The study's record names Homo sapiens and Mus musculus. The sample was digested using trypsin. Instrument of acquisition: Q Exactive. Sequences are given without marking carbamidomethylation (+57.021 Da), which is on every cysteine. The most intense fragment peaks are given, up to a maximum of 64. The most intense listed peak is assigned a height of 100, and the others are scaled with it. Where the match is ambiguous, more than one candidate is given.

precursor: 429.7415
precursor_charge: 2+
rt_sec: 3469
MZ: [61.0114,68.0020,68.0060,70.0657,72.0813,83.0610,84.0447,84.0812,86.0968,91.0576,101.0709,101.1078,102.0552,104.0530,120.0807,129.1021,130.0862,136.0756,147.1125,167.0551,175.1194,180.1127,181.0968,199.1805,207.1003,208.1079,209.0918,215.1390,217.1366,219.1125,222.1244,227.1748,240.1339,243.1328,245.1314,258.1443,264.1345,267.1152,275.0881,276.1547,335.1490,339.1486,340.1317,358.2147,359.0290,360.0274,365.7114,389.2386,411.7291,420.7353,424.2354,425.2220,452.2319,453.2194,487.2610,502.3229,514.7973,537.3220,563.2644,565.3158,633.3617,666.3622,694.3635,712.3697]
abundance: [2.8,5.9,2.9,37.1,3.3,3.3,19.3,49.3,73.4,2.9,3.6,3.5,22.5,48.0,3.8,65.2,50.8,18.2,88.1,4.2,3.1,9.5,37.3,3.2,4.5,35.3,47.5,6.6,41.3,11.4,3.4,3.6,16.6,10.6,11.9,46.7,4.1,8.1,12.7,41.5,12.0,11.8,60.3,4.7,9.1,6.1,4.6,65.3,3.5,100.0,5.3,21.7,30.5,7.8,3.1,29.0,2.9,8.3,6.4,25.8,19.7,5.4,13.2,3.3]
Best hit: QPMILEK (very high, 99%)
Modifications: none | Formula: C38H67N9O11S | Calculated mass: 857.4681 Da | Residues the ladder does not order: none
Annotated peaks: 70.0657 is immonium P; 84.0447 is immonium E-H2O; 84.0812 is immonium K-NH3; 86.0968 is immonium L/I; 101.0709 is a1; 101.1078 is immonium K; 102.0552 is immonium E; 104.0530 is immonium M; 129.1021 is y1-H2O; 130.0862 is y1-NH3; 147.1125 is y1; 199.1805 is int(IL-CO); 208.1079 is b2-H2O; 209.0918 is b2-NH3; 215.1390 is int(LE-CO); 217.1366 is int(MI-CO); 227.1748 is int(IL); 243.1328 is int(LE); 245.1314 is int(MI); 258.1443 is y2-H2O; 276.1547 is y2; 339.1486 is b3-H2O; 340.1317 is b3-NH3; 358.2147 is int(MIL); 365.7114 is y6++; 389.2386 is y3; 420.7353 is precursor-H2O++; 452.2319 is b4-H2O; 453.2194 is b4-NH3; 487.2610 is int(MILE); 502.3229 is y4; 565.3158 is b5-H2O; 633.3617 is y5; 694.3635 is b6-H2O; 712.3697 is b6